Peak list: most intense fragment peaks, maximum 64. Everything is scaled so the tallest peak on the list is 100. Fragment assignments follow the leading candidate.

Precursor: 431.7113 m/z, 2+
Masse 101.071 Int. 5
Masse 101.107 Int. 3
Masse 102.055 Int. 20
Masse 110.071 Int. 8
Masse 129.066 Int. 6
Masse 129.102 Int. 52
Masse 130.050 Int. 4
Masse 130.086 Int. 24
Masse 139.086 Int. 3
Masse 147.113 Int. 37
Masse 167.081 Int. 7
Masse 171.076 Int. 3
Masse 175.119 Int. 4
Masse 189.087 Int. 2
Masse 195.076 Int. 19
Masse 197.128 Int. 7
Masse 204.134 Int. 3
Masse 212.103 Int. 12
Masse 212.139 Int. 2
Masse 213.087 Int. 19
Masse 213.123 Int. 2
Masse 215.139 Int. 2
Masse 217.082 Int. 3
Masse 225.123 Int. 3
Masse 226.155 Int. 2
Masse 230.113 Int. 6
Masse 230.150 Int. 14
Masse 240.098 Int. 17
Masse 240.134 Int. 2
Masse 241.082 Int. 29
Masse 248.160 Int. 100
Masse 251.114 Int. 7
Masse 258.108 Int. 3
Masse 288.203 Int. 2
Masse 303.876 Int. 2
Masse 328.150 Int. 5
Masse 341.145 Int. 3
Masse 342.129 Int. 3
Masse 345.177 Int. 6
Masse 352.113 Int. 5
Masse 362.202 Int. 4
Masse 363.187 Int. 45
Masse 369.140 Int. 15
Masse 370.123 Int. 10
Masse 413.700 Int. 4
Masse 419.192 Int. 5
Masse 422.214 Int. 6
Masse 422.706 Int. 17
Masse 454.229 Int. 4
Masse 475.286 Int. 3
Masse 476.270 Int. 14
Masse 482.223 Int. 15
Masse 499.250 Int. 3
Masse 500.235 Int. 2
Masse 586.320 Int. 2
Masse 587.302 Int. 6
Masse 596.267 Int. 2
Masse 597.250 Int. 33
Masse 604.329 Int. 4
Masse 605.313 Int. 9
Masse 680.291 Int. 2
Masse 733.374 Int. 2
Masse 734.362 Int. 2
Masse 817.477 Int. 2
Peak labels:
  101.071 a1
  101.107 imm(K)
  102.055 imm(E)
  129.102 y1-18
  130.086 y1-17
  147.113 y1
  189.087 int(DT-28)
  217.082 int(DT)
  230.113 a2
  230.150 y2-18
  240.098 b2-18
  241.082 b2-17
  248.160 y2
  258.108 b2
  345.177 y3-18
  363.187 y3
  369.140 b3-18
  370.123 b3-17
  422.706 prec-18(2+)
  476.270 y4
  482.223 b4-18
  500.235 b4
  587.302 y5-18
  597.250 b5-18
  605.313 y5
  734.362 y6
Top hit: QEELDTK (confidence 0.65) or QELEDTK (confidence 0.10)

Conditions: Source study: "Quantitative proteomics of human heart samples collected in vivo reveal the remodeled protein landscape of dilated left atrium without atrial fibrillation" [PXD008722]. Sample organism: Homo sapiens. Sample details: material: right atrium biopsy; clinical group: mitral valve regurgitation; fraction: 4. Peptides were produced with trypsin as the protease. Fragmentation was carried out by HCD, with Q Exactive as the instrument.